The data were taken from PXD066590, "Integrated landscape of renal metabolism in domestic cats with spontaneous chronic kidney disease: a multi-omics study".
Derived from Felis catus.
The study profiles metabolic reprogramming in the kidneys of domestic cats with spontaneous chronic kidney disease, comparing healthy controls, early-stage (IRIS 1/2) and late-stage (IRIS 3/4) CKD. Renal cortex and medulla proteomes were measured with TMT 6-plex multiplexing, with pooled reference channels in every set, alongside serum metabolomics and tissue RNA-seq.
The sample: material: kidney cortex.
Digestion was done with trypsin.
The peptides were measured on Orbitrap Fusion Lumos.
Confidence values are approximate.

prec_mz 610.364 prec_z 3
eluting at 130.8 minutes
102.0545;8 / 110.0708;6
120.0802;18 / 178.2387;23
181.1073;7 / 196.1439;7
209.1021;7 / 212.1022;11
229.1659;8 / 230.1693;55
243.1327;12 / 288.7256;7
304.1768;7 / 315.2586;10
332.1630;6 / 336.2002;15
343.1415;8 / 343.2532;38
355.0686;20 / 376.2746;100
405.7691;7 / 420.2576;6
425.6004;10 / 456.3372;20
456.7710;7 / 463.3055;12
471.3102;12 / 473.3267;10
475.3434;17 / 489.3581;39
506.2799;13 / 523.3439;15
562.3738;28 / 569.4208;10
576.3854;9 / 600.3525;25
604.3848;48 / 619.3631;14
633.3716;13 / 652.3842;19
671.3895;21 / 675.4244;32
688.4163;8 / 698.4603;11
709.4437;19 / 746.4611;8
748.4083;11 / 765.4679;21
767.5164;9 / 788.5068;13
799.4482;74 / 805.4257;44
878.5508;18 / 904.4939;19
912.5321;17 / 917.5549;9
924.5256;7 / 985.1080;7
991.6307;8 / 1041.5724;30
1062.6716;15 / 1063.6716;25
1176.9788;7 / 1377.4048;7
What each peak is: 376.2746 = y1 +K(+229.16) | 489.3581 = y2 +I | 604.3848 = y3 +D | 675.4244 = y4 +A | 788.5068 = y5 +L | 917.5549 = y6 +E | 343.2532 = b1 +(+229.16)-L | 471.3102 = b2 +Q | 600.3525 = b3 +E | 671.3895 = b4 +A | 799.4482 = b5 +Q | 912.5321 = b6 +L | 1041.5724 = b7 +E | 315.2586 = a1 | 243.1327 = internal LE | 102.0545 = imm. E | 230.1693 = cleaved tag
Leading candidate: (+229.16)-LQEAQLELADIK(+229.16) - 0.99
Mods: a TMT 6/10/11-plex tag on the N-terminus and a TMT 6/10/11-plex tag on K12
Monoisotopic mass: 1828.0712 Da
Source protein: cGMP-dependent protein kinase interacting domain-containing protein (PPP1R12B, A0ABI7Z753)
Location: 1058-1069
Neutral mass: 1828.070 Da
Stretches of unproven order: none
Likely also present: (+229.16)-EFIEGVSQFSVK(+229.16) (3+, m/z 610.01): 475.3434 = y2 | 506.2799 = b2 | 562.3738 = y3 | 619.3631 = b3 | 709.4437 = y4 | 748.4083 = b4 | 805.4257 = b5 | 904.4939 = b6 | 924.5256 = y6